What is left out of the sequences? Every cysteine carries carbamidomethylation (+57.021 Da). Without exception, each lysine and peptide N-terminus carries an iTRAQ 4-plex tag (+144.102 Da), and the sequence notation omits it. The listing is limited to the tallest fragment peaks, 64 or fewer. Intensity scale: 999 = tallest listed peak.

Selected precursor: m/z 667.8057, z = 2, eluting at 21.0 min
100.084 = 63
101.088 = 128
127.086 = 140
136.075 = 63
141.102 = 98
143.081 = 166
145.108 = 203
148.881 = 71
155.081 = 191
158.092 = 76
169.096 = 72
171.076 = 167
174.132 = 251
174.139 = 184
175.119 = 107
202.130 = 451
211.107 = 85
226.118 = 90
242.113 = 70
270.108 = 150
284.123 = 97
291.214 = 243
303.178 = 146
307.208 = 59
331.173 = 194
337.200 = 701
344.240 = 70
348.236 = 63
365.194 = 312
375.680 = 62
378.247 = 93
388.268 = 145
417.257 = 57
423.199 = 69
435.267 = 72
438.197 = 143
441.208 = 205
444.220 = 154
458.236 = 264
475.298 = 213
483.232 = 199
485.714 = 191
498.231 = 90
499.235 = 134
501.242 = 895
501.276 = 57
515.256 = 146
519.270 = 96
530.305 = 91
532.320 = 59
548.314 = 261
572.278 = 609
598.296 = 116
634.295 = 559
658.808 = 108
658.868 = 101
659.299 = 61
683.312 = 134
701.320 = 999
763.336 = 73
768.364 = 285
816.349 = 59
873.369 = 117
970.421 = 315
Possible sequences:
  GYPGDEGGPGER [very strong, 99%]
Molecular formula: C53[13C]3H83N16[15N]O21; Mass error: -3.9 ppm; Backbone bonds with an ion: 9 of 11; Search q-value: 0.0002; Protein's organism: Homo sapiens; Measured neutral mass: 1333.597 Da; Order not fixed by the main ion series: P9-E11
Peak identities: 127.086 is int(PG-CO); 136.075 is immonium Y; 145.108 is tag ion; 155.081 is int(PG); 158.092 is y1-NH3; 175.119 is y1; 202.130 is b1; 270.108 is int(PGD); 284.123 is int(PGE); 337.200 is a2; 365.194 is b2; 441.208 is y4-NH3; 458.236 is y4; 485.714 is y10++; 498.231 is y5-NH3; 515.256 is y5; 519.270 is b4; 572.278 is y6; 634.295 is b5; 658.808 is precursor-H2O++; 659.299 is precursor-NH3++; 683.312 is y7-H2O; 701.320 is y7; 763.336 is b6; 816.349 is y8; 873.369 is y9; 970.421 is y10

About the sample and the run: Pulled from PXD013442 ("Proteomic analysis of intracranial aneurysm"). The sample derives from Homo sapiens. The sample: material: brain vessel tissue; groups in itraq mix: control and three intracranial aneurysm subgroups (pooled). The protease used was trypsin. Which instrument and fragmentation? LTQ Orbitrap and HCD.